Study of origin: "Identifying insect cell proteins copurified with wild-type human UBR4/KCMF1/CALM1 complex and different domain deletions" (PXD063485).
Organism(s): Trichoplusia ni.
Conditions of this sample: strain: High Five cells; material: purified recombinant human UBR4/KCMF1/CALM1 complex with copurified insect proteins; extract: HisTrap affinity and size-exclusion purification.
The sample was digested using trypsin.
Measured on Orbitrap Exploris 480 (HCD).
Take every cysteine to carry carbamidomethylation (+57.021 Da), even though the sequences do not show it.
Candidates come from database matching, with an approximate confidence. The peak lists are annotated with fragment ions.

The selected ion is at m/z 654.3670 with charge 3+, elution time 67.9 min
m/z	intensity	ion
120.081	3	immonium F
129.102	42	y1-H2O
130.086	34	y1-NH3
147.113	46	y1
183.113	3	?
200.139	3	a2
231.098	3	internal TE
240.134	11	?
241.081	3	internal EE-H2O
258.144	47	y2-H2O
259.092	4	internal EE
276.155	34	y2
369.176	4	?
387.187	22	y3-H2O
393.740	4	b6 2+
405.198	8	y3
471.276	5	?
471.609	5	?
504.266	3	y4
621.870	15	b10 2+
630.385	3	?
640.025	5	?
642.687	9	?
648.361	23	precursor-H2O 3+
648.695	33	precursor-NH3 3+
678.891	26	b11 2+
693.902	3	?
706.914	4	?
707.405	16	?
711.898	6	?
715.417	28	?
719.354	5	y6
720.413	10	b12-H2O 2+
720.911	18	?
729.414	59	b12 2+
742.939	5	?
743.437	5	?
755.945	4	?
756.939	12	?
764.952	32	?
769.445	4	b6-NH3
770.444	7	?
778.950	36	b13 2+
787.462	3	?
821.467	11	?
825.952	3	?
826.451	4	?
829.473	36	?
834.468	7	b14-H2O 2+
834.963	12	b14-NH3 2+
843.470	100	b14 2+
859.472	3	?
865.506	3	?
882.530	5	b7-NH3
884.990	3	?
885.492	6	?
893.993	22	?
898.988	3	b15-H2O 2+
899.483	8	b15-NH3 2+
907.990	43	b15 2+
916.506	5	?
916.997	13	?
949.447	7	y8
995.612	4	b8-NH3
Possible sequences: {"QVRVFRLITENTVEEK": "99%"}
Elemental formula: C86H145N25O27; Precursor mass error: +2.5 ppm; Backbone bonds with an ion: 8 of 15; From protein: Chromatin-remodeling complex ATPase chain Iswi isoform X1 (LOC113508326, A0A7E5X3T9); Residues: 554-569; Taxon: Trichoplusia ni; Measured neutral mass: 1960.079 Da